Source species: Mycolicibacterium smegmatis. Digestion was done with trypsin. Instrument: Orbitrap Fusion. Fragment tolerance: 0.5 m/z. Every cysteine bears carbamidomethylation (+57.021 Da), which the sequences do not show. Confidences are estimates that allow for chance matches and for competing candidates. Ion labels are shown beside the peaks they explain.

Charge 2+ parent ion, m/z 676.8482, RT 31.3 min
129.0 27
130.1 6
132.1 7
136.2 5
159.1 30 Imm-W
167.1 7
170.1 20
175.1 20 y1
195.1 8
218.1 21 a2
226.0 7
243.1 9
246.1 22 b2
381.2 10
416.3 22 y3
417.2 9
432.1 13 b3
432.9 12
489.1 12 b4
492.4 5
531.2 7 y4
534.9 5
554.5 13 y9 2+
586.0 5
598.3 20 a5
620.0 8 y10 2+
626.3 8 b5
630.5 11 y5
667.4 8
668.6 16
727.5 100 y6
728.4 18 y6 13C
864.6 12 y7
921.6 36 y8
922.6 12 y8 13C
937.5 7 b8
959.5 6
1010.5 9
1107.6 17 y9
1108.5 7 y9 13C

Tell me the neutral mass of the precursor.
In daltons, 1351.682, from (m/z − 1.00728) × 2.

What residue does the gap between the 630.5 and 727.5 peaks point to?
They sit 97.0 apart, and that matches proline (P) (residue mass 97.1).

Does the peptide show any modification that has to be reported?
Modifications to report: none.

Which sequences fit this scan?
NMWGHPVDKLR
ID confidence: confident, 99%
Other possibilities: -

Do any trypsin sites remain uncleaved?
Missed cleavages: 1; C-terminal to K9.

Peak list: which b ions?
b2, b3, b4, b5 and b8.

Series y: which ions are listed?
y1, y3, y4, y5, y6, y7, y8, y9 and y10.

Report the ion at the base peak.
m/z 727.5: y6, the last 6 residues (PVDKLR), charge 1+.